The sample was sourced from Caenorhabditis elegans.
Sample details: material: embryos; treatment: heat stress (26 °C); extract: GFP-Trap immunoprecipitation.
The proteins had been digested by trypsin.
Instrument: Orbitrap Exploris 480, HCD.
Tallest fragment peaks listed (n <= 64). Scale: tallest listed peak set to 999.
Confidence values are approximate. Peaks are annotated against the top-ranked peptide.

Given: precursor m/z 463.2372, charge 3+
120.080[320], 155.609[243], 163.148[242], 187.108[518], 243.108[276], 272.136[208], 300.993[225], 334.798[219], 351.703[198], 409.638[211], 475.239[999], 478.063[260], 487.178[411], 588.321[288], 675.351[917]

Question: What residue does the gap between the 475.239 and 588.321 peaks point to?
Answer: A residue mass of 113.084, that of leucine or isoleucine (L/I), matches the observed gap of 113.082.

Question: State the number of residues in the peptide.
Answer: Number of residues: 11.

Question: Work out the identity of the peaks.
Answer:
  475.239 y3 +WNR
  588.321 y4 +L
  675.351 y5 +S
  243.108 b2 +NQ
  487.178 b4 +ED
  272.136 y2-NH3

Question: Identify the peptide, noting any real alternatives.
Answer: NQEDIISLWNR (very high)

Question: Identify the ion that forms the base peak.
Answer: The ion at m/z 475.239 is y3, corresponding to the last 3 residues (WNR), charge 1+.